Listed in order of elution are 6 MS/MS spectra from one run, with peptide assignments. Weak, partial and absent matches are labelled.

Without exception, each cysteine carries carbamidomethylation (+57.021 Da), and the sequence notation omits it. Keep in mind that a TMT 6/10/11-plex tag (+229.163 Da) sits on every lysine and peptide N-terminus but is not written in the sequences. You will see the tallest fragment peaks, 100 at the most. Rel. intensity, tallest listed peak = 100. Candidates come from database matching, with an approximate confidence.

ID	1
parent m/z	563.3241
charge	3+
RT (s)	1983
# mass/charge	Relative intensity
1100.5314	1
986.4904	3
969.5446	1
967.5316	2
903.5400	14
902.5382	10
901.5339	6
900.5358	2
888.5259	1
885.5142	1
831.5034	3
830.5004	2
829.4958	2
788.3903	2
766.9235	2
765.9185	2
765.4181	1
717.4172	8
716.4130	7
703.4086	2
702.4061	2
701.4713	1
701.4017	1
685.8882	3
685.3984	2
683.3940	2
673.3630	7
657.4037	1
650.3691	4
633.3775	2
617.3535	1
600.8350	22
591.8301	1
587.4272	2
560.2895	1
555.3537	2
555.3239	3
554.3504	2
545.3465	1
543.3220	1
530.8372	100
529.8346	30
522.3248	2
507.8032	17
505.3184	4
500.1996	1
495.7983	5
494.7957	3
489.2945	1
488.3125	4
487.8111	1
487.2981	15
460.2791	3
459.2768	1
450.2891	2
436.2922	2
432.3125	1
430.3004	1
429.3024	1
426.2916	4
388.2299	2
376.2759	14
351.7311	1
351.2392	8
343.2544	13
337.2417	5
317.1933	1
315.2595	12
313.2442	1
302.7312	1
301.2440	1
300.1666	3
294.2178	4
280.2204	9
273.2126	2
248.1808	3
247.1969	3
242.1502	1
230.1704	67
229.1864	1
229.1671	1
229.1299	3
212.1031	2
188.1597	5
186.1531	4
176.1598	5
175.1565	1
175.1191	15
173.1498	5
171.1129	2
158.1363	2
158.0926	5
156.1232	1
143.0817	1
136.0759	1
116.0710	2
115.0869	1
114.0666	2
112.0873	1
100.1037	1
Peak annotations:
175.1191  y_1+ +R
317.1933  y_3+ +AA
388.2299  y_4+ +A
487.2981  y_5+ +V
673.3630  y_7+ +AD
788.3903  y_8+ +D
986.4904  y_10+ +PT
1100.5314  y_11+ +N
587.4272  b_1+ +K
294.2178  b_1++
701.4713  b_2+ +N
351.2392  b_2++
450.2891  b_4++ +PT
507.8032  b_5++ +D
543.3220  b_6++ +A
600.8350  b_7++ +D
650.3691  b_8++ +V
685.8882  b_9++ +A
158.0926  y_1-NH3+
229.1299  y_2-NH3+
300.1666  y_3-NH3+
591.8301  b_7-H2O++
242.1502  int(VAA)
500.1996  int(PTDAD)
112.0873  immonium R-NH3
230.1704  whole tag
Likeliest peptide: KNPTDADVAAAR picked at isotope +1
Assignment confidence: 0.99
Order not shown by the fragments: P3-T4

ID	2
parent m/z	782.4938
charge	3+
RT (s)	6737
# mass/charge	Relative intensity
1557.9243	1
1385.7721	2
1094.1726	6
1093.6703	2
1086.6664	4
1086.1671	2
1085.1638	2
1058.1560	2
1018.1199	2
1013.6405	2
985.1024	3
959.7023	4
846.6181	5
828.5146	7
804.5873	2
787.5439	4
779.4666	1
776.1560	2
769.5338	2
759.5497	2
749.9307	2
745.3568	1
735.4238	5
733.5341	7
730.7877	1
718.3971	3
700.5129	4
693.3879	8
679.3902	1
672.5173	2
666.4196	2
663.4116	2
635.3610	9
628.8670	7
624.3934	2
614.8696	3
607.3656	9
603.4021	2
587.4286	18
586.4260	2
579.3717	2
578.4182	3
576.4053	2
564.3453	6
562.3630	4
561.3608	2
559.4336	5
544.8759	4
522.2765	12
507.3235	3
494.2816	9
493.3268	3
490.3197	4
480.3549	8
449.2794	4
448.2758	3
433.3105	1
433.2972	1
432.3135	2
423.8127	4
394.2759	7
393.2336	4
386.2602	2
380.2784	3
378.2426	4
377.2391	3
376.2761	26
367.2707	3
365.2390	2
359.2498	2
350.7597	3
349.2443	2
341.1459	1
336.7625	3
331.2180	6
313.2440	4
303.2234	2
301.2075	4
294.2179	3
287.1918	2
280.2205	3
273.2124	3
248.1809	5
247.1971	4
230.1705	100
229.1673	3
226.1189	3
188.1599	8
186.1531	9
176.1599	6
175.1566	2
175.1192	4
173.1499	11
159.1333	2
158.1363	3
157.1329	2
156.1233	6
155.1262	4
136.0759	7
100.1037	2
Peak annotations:
376.2761  y_1+ +K
733.5341  y_2+ +K
367.2707  y_2++
846.6181  y_3+ +L
423.8127  y_3++
959.7023  y_4+ +L
480.3549  y_4++
544.8759  y_5++ +E
666.4196  y_7++ +NE
1557.9243  y_9+ +PE
779.4666  y_9++
587.4286  b_1+ +K
294.2179  b_1++
700.5129  b_2+ +L
350.7597  b_2++
787.5439  b_3+ +S
394.2759  b_3++
1013.6405  b_5+ +PE
507.3235  b_5++
564.3453  b_6++ +N
628.8670  b_7++ +E
1385.7721  b_8+ +E
693.3879  b_8++
749.9307  b_9++ +L
985.1024  b_11++ +LK
359.2498  y_1-NH3+
769.5338  b_3-H2O+
559.4336  a_1+
672.5173  a_2+
759.5497  a_3+
776.1560  parent-H2O+++
341.1459  int(PEN)
230.1705  whole tag
Likeliest peptide: KLSPENEELLKK picked at isotope +1
Assignment confidence: 0.99
Order not shown by the fragments: P4-E5

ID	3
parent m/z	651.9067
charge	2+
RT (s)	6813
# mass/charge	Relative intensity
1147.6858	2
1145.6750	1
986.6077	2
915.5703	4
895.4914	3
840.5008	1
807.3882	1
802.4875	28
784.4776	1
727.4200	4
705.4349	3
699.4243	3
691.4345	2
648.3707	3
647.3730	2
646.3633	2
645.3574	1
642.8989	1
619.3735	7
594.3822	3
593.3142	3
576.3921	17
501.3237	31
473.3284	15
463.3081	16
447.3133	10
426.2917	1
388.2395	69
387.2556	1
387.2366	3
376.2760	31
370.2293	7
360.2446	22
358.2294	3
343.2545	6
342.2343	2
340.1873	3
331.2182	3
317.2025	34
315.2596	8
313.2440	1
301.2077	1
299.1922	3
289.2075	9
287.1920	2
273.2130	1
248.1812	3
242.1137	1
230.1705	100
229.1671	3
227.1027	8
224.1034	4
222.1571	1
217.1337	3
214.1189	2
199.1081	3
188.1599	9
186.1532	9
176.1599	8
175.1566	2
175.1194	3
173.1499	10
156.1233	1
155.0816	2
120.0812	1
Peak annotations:
376.2760  y_1+ +K
463.3081  y_2+ +S
576.3921  y_3+ +L
705.4349  y_4+ +E
802.4875  y_5+ +P
915.5703  y_6+ +L
986.6077  y_7+ +A
317.2025  b_1+ +S
388.2395  b_2+ +A
501.3237  b_3+ +L
727.4200  b_5+ +PE
840.5008  b_6+ +L
784.4776  y_5-H2O+
370.2293  b_2-H2O+
289.2075  a_1+
360.2446  a_2+
473.3284  a_3+
699.4243  a_5+
642.8989  parent-H2O++
199.1081  int(PE-CO)
227.1027  int(PE)
340.1873  int(LPE)
230.1705  whole tag
Likeliest peptide: SALPELSK
Assignment confidence: 0.99
Order not shown by the fragments: none

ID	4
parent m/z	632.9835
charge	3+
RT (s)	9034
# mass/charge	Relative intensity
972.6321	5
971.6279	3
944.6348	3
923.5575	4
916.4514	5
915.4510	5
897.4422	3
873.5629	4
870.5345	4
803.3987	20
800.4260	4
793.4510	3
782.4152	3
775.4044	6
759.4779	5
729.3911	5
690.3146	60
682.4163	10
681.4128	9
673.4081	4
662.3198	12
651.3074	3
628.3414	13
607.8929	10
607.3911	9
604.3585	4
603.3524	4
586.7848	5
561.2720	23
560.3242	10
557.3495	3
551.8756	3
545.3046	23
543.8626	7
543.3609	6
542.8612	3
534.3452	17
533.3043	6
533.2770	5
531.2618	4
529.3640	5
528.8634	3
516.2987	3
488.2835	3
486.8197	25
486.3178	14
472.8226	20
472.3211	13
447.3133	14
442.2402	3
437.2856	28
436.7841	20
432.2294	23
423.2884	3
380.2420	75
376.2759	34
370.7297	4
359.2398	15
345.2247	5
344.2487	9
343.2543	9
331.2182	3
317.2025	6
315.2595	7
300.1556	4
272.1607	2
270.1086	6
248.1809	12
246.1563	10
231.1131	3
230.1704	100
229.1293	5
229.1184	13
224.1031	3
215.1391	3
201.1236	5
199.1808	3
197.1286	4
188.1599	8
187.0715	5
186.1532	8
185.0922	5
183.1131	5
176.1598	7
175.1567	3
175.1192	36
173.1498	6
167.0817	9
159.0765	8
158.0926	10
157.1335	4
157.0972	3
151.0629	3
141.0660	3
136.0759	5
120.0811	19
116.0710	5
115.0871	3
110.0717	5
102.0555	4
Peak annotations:
175.1192  y_1+ +R
246.1563  y_2+ +A
359.2398  y_3+ +L
488.2835  y_4+ +E
545.3046  y_5+ +G
317.2025  b_1+ +S
432.2294  b_2+ +D
561.2720  b_3+ +E
690.3146  b_4+ +E
803.3987  b_5+ +I
158.0926  y_1-NH3+
229.1293  y_2-NH3+
628.3414  y_6-CH4SO+
729.3911  y_7-CH4SO+
800.4260  y_8-CH4SO+
915.4510  y_9-CH4SO+
533.2770  a_3+
662.3198  a_4+
775.4044  a_5+
300.1556  int(IDA)
102.0555  immonium E
230.1704  whole tag
916.4514  y_9-CH4SO+ 13C
Likeliest peptide: SDEEIIDATM[+15.9949]GELAR picked at isotope +2
Assignment confidence: 0.99
Order not shown by the fragments: I6-M10

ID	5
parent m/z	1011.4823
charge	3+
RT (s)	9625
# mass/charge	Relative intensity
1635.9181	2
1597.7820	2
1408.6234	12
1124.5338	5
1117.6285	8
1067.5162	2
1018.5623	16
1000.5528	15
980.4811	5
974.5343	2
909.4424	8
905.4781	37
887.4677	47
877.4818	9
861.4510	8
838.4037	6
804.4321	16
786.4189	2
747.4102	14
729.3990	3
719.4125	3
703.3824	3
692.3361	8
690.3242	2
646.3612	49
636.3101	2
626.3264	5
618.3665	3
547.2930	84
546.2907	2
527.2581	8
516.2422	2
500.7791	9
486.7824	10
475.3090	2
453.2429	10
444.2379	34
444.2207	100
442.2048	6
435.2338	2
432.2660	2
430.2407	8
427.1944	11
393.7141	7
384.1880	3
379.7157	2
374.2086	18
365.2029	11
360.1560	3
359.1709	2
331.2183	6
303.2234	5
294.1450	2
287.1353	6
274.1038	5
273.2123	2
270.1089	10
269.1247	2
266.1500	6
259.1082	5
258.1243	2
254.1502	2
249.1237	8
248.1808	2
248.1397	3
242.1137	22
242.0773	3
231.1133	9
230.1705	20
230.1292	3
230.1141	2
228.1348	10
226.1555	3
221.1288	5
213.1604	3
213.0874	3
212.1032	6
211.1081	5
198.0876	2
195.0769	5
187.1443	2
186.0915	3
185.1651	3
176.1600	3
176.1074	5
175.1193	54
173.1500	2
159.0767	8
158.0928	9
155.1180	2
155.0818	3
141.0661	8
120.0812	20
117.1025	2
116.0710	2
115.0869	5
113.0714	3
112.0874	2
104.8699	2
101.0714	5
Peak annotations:
175.1193  y_1+ +R
444.2207  y_4+ +PGD
690.3242  y_6+ +VM[+15.9949]
331.2183  b_1+ +T
432.2660  b_2+ +T
547.2930  b_3+ +D
646.3612  b_4+ +V
747.4102  b_5+ +T
804.4321  b_6+ +G
905.4781  b_7+ +T
1018.5623  b_8+ +I
158.0928  y_1-NH3+
427.1944  y_4-NH3+
527.2581  y_5-CH4SO+
626.3264  y_6-CH4SO+
729.3990  b_5-H2O+
786.4189  b_6-H2O+
887.4677  b_7-H2O+
1000.5528  b_8-H2O+
303.2234  a_1+
618.3665  a_4+
719.4125  a_5+
877.4818  a_7+
141.0661  int(TG-H2O)
155.0818  int(PG)
159.0767  int(TG)
212.1032  int(SAA-H2O)
221.1288  int(FT-CO)
230.1141  int(SAA)
231.1133  int(FT-H2O)
249.1237  int(FT)
270.1089  int(PGD)
274.1038  int(TGD)
287.1353  int(GSAA)
360.1560  int(EMV)
101.0714  immonium Q
112.0874  immonium R-NH3
120.0812  immonium F
230.1705  whole tag
Likeliest peptide: TTDVTGTIIQFTGDDGSAAEMVM[+15.9949]PGDR picked at isotope +2
Assignment confidence: 0.80
Runners-up: TTDVTGTIIQFTGDDGSAAEM[+15.9949]VMPGDR picked at isotope +2, 0.10
Same sequence; the site is what is uncertain.

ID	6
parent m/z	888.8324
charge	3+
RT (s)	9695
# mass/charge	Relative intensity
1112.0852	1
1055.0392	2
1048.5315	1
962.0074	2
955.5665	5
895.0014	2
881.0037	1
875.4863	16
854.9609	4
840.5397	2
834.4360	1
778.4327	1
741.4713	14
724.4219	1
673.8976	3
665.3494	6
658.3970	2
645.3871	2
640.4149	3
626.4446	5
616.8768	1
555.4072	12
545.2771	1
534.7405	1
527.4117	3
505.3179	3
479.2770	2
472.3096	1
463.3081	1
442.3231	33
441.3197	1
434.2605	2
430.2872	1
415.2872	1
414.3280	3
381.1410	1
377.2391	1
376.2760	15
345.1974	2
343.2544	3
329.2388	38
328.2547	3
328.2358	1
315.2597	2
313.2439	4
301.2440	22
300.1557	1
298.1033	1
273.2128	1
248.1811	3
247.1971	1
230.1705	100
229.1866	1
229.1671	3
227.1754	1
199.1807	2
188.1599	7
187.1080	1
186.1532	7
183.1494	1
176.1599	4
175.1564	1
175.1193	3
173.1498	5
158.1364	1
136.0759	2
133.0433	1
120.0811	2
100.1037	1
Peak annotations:
376.2760  y_1+ +K
505.3179  y_2+ +E
665.3494  y_3+ +C
778.4327  y_4+ +L
875.4863  y_5+ +P
616.8768  y_6++ +K
645.3871  y_7++ +G
673.8976  y_8++ +G
724.4219  y_9++ +T
854.9609  y_11++ +CT
962.0074  y_13++ +VD
1055.0392  y_15++ +AD
329.2388  b_1+ +V
442.3231  b_2+ +L
555.4072  b_3+ +I
626.4446  b_4+ +A
741.4713  b_5+ +D
840.5397  b_6+ +V
955.5665  b_7+ +D
895.0014  b_13++
301.2440  a_1+
414.3280  a_2+
527.4117  a_3+
199.1807  int(LI-CO)
227.1754  int(LI)
300.1557  int(IAD)
415.2872  int(GK)
472.3096  int(GGK)
133.0433  immonium C(cam)
230.1705  whole tag
Likeliest peptide: VLIADVDCTTGGKPLCEK picked at isotope +1
Assignment confidence: 0.99
Order not shown by the fragments: C8-T9

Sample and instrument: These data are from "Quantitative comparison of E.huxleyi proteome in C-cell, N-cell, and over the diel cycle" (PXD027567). Source species: Emiliania huxleyi. The proteins underwent trypsin digestion. Fragment spectra were generated by HCD and measured on Q Exactive HF.